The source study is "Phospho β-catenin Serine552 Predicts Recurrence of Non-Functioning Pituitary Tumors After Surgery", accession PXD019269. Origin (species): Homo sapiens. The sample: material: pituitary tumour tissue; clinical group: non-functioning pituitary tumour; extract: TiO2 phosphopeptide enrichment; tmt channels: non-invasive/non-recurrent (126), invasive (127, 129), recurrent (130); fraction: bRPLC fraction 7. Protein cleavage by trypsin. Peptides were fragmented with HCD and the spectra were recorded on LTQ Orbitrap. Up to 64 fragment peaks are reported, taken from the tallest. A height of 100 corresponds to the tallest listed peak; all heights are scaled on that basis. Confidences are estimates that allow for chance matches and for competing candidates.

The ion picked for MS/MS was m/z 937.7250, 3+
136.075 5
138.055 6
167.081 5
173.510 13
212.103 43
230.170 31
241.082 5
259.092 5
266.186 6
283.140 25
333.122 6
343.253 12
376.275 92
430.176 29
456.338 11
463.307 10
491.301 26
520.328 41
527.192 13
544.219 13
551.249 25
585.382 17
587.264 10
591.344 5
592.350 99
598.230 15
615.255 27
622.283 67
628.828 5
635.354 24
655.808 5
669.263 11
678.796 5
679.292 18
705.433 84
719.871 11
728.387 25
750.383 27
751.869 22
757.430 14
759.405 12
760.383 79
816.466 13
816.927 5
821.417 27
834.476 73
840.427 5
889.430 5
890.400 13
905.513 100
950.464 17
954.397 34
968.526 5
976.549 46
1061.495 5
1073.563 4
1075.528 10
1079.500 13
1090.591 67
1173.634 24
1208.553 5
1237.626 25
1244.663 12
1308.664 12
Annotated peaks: 376.275: y1 +K[+229.1629] | 463.307: y2 +S | 520.328: y3 +G | 635.354: y4 +D | 750.383: y5 +D | 821.417: y6 +A | 950.464: y7 +E | 1079.500: y8 +E | 1208.553: y9 +E | 343.253: b1 +[+229.1629]-I | 456.338: b2 +L | 585.382: b3 +E | 757.430: b5 +GD | 1075.528: b8 +NGM[+15.9949] | 1061.495: y8-H2O | 230.170: tag ion
Ranking:
* [+229.1629]-ILEGDNGM[+15.9949]DS[+79.9663]DMEEEADDGSK[+229.1629] | 0.95
Modified residues: a TMT 6/10/11-plex tag on the N-terminus, oxidation on M8, phosphorylation on S10 and a TMT 6/10/11-plex tag on K21 | Elemental formula: C103[13C]8H178N25[15N]2O51PS2 | Bond coverage: 14 of 20 | From protein: Caspase activity and apoptosis inhibitor 1 (CAAP1, Q9H8G2) | Protein's organism: Homo sapiens | Observed mass: 2810.153 Da | Residues whose order the peaks leave open: G4-D5, N6-M8, D9-M12